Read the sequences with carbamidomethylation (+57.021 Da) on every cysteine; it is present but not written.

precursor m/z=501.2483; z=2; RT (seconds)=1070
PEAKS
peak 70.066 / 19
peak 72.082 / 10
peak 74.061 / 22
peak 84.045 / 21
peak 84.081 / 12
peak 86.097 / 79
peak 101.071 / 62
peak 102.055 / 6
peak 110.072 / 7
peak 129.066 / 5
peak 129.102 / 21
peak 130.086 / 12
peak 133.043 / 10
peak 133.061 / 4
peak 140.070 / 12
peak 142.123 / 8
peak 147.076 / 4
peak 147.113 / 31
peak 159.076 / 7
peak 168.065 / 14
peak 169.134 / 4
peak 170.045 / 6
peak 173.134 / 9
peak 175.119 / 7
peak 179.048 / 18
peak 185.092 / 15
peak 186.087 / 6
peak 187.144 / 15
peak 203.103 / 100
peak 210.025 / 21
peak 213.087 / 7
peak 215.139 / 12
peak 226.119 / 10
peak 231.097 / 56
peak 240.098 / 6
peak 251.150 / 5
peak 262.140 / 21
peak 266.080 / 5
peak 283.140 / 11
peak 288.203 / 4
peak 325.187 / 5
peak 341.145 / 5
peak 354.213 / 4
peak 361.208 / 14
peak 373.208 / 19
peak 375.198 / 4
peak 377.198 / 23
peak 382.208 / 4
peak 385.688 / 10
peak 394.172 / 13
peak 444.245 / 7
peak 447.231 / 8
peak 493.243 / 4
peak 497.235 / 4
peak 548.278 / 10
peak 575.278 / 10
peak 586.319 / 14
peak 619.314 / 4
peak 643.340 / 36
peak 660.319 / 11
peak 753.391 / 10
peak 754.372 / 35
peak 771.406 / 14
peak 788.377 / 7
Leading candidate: TEQGPQVDK (confident)
PTMs: none
Calculated monoisotopic mass: 1000.4825 Da
Share of listed intensity explained: 60%
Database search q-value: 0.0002
From protein: Aldehyde dehydrogenase domain-containing protein (PLOB_00021531, A0ABN8NKE3)
Residues: 369-377
Neutral mass: 1000.482 Da
Residues the ladder does not order: T1-E2, P5-Q6
Fragment matches: a2 (203.103) | immonium Q (101.071) | b2 (231.097) | y6 (643.340) | y7-NH3 (754.372) | y1 (147.113) | y7-H2O(2+) (377.198) | a1 (74.061) | immonium E-H2O (84.045) | y1-H2O (129.102) | y2 (262.140) | immonium P (70.066) | y3 (361.208) | y5 (586.319) | y7 (771.406) | immonium K-NH3 (84.081) | y1-NH3 (130.086) | internal-QGP (283.140) | immonium V (72.082) | internal-PQ (226.119) | y7-H2O (753.391) | b2-H2O (213.087) | internal-QG (186.087) | immonium E (102.055) | internal-PQV (325.187) | b3-H2O (341.145) | internal-GPQV (382.208)

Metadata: The analysed material came from Porites lobata. Sample conditions: material: coral fragment; extract: host S9 post-mitochondrial protein fraction, tryptic digest. Proteins were digested with trypsin. Instrument used: Q Exactive. Fragmentation used: HCD.